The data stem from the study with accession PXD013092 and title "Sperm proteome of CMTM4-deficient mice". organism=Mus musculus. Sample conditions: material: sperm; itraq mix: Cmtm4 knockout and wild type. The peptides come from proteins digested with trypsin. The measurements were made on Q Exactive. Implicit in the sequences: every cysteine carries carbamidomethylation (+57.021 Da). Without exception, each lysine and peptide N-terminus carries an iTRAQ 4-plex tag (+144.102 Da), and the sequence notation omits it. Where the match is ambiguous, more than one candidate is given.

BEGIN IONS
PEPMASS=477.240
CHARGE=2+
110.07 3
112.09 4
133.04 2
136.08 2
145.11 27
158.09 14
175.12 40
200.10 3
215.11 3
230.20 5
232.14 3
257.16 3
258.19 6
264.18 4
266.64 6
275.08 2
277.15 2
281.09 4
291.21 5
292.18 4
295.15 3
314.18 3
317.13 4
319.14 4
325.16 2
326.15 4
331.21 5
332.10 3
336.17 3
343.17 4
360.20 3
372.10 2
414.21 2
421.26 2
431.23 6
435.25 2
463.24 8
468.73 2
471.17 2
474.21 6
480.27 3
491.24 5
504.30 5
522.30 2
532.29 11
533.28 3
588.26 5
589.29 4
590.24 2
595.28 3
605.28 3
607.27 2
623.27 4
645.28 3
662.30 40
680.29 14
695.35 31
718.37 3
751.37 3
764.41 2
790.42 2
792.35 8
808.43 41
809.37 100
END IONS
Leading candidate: FGNCGVR (very strong, 99%)
Modifications: only the fixed ones | Elemental formula: C37[13C]3H64N13[15N]O11S | Theoretical neutral mass: 952.4671 Da | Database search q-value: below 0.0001 | Measured neutral mass: 952.465 Da
Peak annotations: 662.30 is y6+; 175.12 is y1+; 145.11 is tag ion; 680.29 is b5+; 158.09 is y1-NH3+; 463.24 is b3+; 474.21 is y4-NH3+; 491.24 is y4+; 588.26 is y5-NH3+; 331.21 is y3+; 112.09 is Imm-R-NH3; 292.18 is b1+; 623.27 is b4+; 317.13 is internal CGV; 264.18 is a1+; 595.28 is a4+; 645.28 is y6-NH3+; 332.10 is internal GNC; 605.28 is y5+; 314.18 is y3-NH3+; 257.16 is y2-NH3+; 133.04 is Imm-C(cam); 435.25 is a3+; 468.73 is precursor-NH3++